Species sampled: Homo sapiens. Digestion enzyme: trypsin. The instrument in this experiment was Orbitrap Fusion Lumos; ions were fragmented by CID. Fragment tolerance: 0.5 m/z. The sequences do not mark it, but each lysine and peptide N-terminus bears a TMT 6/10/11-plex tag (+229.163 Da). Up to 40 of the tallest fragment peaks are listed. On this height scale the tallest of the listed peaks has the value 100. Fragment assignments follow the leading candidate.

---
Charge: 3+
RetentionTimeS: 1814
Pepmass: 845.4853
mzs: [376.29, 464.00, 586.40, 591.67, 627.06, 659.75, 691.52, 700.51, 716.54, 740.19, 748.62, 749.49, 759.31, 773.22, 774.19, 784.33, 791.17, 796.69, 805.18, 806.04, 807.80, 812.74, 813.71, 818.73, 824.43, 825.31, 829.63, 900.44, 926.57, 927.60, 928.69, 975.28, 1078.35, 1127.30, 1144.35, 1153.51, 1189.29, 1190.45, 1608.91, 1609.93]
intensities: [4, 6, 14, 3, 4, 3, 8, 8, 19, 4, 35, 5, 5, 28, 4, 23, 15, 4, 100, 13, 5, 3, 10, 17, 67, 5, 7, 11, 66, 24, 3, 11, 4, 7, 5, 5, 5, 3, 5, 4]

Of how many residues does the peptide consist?
16 residues.

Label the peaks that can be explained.
y1 (376.29) | y3 (586.40) | y4 (700.51) | y5 (829.63) | y6 (926.57) | y6++ (464.00) | b7++ (627.06) | b8++ (691.52) | b9++ (748.62) | b10 (1608.91) | b10++ (805.18) | b13++ (975.28) | y6 iso1 (927.60) | b10 iso1 (1609.93)

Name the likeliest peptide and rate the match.
NYKVM[Oxidation]AAENIPENPLK (99%)

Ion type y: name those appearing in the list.
y1, y3, y4, y5 and y6.